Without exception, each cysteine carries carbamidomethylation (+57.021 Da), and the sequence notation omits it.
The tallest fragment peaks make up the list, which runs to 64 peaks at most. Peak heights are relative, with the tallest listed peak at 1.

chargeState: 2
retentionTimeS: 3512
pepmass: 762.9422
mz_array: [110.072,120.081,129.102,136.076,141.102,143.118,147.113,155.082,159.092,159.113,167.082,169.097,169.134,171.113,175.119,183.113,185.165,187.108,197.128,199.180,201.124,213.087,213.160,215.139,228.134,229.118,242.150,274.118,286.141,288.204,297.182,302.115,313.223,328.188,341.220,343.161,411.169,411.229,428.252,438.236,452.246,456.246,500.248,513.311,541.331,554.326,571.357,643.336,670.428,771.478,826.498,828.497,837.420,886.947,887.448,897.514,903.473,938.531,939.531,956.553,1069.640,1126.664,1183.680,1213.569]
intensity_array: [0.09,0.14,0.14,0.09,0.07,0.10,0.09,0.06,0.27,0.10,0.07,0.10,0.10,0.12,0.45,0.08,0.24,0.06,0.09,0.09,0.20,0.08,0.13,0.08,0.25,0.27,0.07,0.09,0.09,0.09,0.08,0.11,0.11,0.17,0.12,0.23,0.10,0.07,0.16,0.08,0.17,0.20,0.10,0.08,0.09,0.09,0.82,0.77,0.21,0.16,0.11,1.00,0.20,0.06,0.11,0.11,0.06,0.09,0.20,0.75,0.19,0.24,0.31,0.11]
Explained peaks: 175.119 [y1 +R] | 288.204 [y2 +L] | 571.357 [y5 +PSV] | 670.428 [y6 +V] | 771.478 [y7 +T] | 828.497 [y8 +G] | 956.553 [y9 +Q] | 1069.640 [y10 +L] | 1126.664 [y11 +G] | 1183.680 [y12 +G] | 229.118 [b2 +LD] | 456.246 [b5 +LGG] | 554.326 [y5-NH3] | 939.531 [y9-NH3] | 438.236 [b5-H2O] | 201.124 [a2] | 428.252 [a5] | 143.118 [internal LG-CO] | 159.113 [internal SV-CO] | 169.097 [internal SV-H2O] | 169.134 [internal VP-CO] | 171.113 [internal LG] | 185.165 [internal VL-CO] | 187.108 [internal SV] | 197.128 [internal VP] | 213.160 [internal VL] | 228.134 [internal LGG] | 242.150 [internal LQ] | 286.141 [internal DLG] | 341.220 [internal LGGL] | 343.161 [internal DLGG]
Peptide candidates: {"LDLGGLQGTVPSVLR": "very strong"}
Modifications: none
Elemental formula: C67H117N19O21
Calculated mass: 1523.8671 Da
Mass error: +1.8 ppm
Cleavages seen: 11 of 14
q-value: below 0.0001
Residues the ladder does not order: L1-D2, P11-V13

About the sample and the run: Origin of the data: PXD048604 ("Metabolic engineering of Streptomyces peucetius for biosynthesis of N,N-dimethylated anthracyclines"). Species of origin: Streptomyces peucetius subsp. caesius. Proteins were proteolysed with trypsin. Instrument: Q Exactive HF; fragmentation: HCD.